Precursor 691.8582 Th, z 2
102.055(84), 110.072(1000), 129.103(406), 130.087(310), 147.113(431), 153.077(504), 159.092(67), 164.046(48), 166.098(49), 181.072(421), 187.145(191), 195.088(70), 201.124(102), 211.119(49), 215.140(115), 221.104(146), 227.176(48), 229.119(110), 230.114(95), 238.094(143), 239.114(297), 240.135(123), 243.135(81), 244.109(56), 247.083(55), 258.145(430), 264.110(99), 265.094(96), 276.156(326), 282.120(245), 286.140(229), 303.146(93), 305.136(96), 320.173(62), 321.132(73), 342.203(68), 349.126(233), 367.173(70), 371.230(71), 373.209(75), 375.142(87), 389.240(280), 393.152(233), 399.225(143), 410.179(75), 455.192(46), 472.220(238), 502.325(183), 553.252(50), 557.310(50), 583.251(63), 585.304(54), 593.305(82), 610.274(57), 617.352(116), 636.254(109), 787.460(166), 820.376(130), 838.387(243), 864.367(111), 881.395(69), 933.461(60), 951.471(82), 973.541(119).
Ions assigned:
  110.072 imm. H
  153.077 a1
  147.113 y1
  258.145 y2-18
  181.072 b1
  129.103 y1-18
  276.156 y2
  130.087 y1-17
  389.240 y3
  282.120 b2
  472.220 int WGID
  393.152 b3-17
  286.140 int GID
  502.325 y4
  787.460 y7
  399.225 int GIDI
  973.541 y8
  617.352 y5
  215.140 int LE-28
  864.367 b7-17
  229.119 int ID
  636.254 b5-17
  201.124 int ID-28
  264.110 b2-18
  230.114 int TQ
  102.055 imm. E
  243.135 int LE
  410.179 b3
  371.230 y3-18
  881.395 b7
  342.203 int IDI
  159.092 imm. W
  244.109 int WG
  227.176 int IL
Possible identities: {"(+43.01)-HTQWGIDILEK": 0.99}
Mods: carbamylation on the N-terminus
Chemical formula: C62H95N17O19
Monoisotopic mass: 1381.6990 Da
Precursor error: +2.0 ppm
Matched intensity: 71%
Bonds covered: 9 of 10
Protein's organism: Homo sapiens
Neutral mass: 1381.702 Da
Order taken from the database: G5-I6

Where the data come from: Taxonomy: Homo sapiens. Conditions of this sample: clinical group: histologically normal; time: adult; material: monocytes; extract: basic reversed-phase peptide fractionation; method: basic reversed-phase fractionation, LTQ Orbitrap Velos; fraction: 12. Enzymatic digestion was performed using trypsin. Fragmentation was carried out by HCD.